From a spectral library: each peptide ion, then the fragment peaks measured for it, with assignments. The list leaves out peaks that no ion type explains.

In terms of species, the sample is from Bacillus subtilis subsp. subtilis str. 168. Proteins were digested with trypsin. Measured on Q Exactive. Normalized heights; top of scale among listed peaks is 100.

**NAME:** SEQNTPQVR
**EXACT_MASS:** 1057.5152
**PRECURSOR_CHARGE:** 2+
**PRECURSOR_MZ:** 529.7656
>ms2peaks
m/z=842.442 h=29 annotation=y7
m/z=714.385 h=53 annotation=y6
m/z=600.342 h=43 annotation=y5
m/z=499.297 h=100 annotation=y4
m/z=217.082 h=44 annotation=b2
m/z=189.087 h=63 annotation=a2
m/z=175.119 h=48 annotation=y1
m/z=101.072 h=49 annotation=immonium Q
ID confidence: 99%

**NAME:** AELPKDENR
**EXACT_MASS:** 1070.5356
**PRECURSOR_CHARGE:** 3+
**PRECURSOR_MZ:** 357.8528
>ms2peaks
m/z=758.380 h=70 annotation=y6
m/z=661.325 h=64 annotation=y5
m/z=533.232 h=79 annotation=y4
m/z=470.222 h=5 annotation=internal PKDE
m/z=418.205 h=20 annotation=y3
m/z=400.197 h=4 annotation=y3-H2O
m/z=341.183 h=5 annotation=internal PKD
m/z=322.654 h=5 annotation=y5-NH3²⁺
m/z=289.162 h=25 annotation=y2
m/z=261.158 h=11 annotation=b5-H2O²⁺
m/z=201.087 h=54 annotation=b2
m/z=175.119 h=27 annotation=y1
m/z=173.092 h=100 annotation=a2
m/z=158.093 h=11 annotation=y1-NH3
m/z=112.087 h=6 annotation=immonium R-NH3
m/z=102.055 h=58 annotation=immonium E
ID confidence: 99%

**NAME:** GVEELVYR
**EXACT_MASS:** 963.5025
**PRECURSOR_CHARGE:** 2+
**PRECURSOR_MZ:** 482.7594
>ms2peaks
m/z=808.417 h=30 annotation=y6
m/z=790.408 h=3 annotation=b7
m/z=679.372 h=12 annotation=y5
m/z=550.335 h=15 annotation=y4
m/z=437.250 h=10 annotation=y3
m/z=338.182 h=20 annotation=y2
m/z=321.154 h=4 annotation=y2-NH3
m/z=259.093 h=3 annotation=internal EE
m/z=258.146 h=3 annotation=a3
m/z=241.083 h=2 annotation=internal EE-H2O
m/z=175.120 h=17 annotation=y1
m/z=158.092 h=3 annotation=y1-NH3
m/z=157.097 h=25 annotation=b2
m/z=136.076 h=9 annotation=immonium Y
m/z=129.102 h=100 annotation=a2
m/z=102.055 h=9 annotation=immonium E
ID confidence: 99%

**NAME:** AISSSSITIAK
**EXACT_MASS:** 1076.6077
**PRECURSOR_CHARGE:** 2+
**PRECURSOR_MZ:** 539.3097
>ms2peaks
m/z=893.493 h=40 annotation=y9
m/z=806.459 h=4 annotation=y8
m/z=719.422 h=4 annotation=y7
m/z=545.369 h=2 annotation=y5
m/z=432.279 h=10 annotation=y4
m/z=331.233 h=4 annotation=y3
m/z=218.149 h=3 annotation=y2
m/z=201.123 h=2 annotation=y2-NH3
m/z=185.129 h=22 annotation=b2
m/z=157.133 h=100 annotation=a2
m/z=147.113 h=9 annotation=y1
m/z=130.086 h=5 annotation=y1-NH3
m/z=129.102 h=7 annotation=y1-H2O
ID confidence: 99%

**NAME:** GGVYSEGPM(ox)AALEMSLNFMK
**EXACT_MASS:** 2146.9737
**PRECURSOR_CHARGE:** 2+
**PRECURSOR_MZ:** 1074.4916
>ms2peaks
m/z=1771.801 h=17 annotation=y16
m/z=1684.807 h=7 annotation=y15
m/z=1555.740 h=28 annotation=y14
m/z=1498.705 h=28 annotation=y13
m/z=1434.709 h=22 annotation=y13-CH4SO
m/z=1254.623 h=7 annotation=y11
m/z=1183.590 h=32 annotation=y10
m/z=1112.536 h=18 annotation=y9
m/z=999.454 h=25 annotation=y8
m/z=886.410 h=11 annotation=y16²⁺
m/z=870.424 h=13 annotation=y7
m/z=749.852 h=7 annotation=y13²⁺
m/z=739.380 h=18 annotation=y6
m/z=652.350 h=5 annotation=y5
m/z=632.267 h=9 annotation=b7-H2O
m/z=593.268 h=3 annotation=b6
m/z=575.248 h=11 annotation=b6-H2O
m/z=539.264 h=9 annotation=y4
m/z=464.213 h=5 annotation=b5
m/z=436.216 h=9 annotation=a5
m/z=425.222 h=13 annotation=y3
m/z=380.145 h=6 annotation=internal YSE
m/z=362.133 h=4 annotation=internal YSE-H2O
m/z=332.162 h=4 annotation=internal MSL
m/z=316.132 h=3 annotation=internal PM(ox)A
m/z=315.168 h=5 annotation=internal SLN
m/z=278.152 h=10 annotation=y2
m/z=251.102 h=9 annotation=internal YS
m/z=245.094 h=4 annotation=internal PM(ox)
m/z=228.134 h=8 annotation=internal LN
m/z=223.107 h=5 annotation=internal YS-CO
m/z=217.081 h=4 annotation=internal SE
m/z=214.119 h=55 annotation=b3
m/z=201.123 h=5 annotation=internal SL
m/z=186.124 h=11 annotation=a3
m/z=147.113 h=14 annotation=y1
m/z=136.076 h=100 annotation=immonium Y
m/z=130.087 h=7 annotation=y1-NH3
m/z=129.102 h=13 annotation=y1-H2O
m/z=120.081 h=9 annotation=immonium F
ID confidence: 98%